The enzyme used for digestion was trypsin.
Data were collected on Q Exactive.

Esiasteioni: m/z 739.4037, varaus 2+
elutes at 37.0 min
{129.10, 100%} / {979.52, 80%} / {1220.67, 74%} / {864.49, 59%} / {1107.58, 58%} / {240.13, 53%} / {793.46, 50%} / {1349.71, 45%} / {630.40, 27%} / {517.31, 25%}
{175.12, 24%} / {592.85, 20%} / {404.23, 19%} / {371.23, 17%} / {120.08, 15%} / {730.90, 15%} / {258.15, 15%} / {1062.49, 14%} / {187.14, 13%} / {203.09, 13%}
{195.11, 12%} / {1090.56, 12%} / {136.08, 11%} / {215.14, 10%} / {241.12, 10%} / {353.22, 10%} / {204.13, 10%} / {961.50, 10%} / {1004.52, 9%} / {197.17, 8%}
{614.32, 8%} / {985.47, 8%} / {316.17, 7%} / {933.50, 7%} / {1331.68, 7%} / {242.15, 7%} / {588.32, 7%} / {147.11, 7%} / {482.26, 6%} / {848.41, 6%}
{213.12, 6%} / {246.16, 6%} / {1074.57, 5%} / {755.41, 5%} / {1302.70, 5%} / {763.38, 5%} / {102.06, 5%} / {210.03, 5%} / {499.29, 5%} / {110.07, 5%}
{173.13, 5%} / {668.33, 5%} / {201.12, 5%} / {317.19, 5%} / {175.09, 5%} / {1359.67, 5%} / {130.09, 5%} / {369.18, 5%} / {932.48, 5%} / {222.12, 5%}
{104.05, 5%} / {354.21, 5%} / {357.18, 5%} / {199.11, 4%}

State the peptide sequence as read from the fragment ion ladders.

Neutral precursor mass: 1476.793 Da, from m/z 739.4037 at charge 2+.

From a start of water plus a proton (19.018), the y ions read from the C-terminal end:
y1 175.12: +156.10 = R
y2 246.16: +71.04 = A
y3 317.19: +71.03 = A
y4 404.23: +87.04 = S
y5 517.31: +113.08 = L/I
y6 630.40: +113.09 = L/I
y7 793.46: +163.06 = Y
y8 864.49: +71.03 = A
y9 979.52: +115.03 = D
y10 1107.58: +128.06 = Q
y11 1220.67: +113.09 = L/I
y12 1349.71: +129.04 = E
Subtracting the last y ion from MH+: 128.09 = K

Reading from the N-terminal end, the b series starts at a proton (1.007):
b2 258.15: +257.14 = perhaps E + K, or R + T (order unknown)
b3 371.23: +113.08 = L/I
b4 499.29: +128.06 = Q
b5 614.32: +115.03 = D
b7 848.41: +234.09 = perhaps A + Y, or F + S (order unknown)
b8 961.50: +113.09 = L/I

The matching sequence is KELQDAYILSAAR, which has a calculated mass of 1476.794 Da. The ladders do not distinguish L from I.

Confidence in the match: confident
Marked peaks: 979.52: y9 | 1220.67: y11 | 864.49: y8 | 1107.58: y10 | 240.13: b2-H2O | 793.46: y7 | 1349.71: y12 | 630.40: y6 | 517.31: y5 | 175.12: y1 | 404.23: y4 | 371.23: b3 | 730.90: precursor-NH3 2+ | 258.15: b2 | 1090.56: y10-NH3 | 136.08: Imm-Y | 241.12: b2-NH3 | 353.22: b3-H2O | 961.50: b8 | 614.32: b5 | 242.15: internal-LQ | 482.26: b4-NH3 | 848.41: b7 | 246.16: y2 | 102.06: Imm-E | 499.29: b4 | 173.13: internal-LS-CO | 668.33: b6-NH3 | 201.12: internal-LS | 317.19: y3 | 357.18: internal-LQD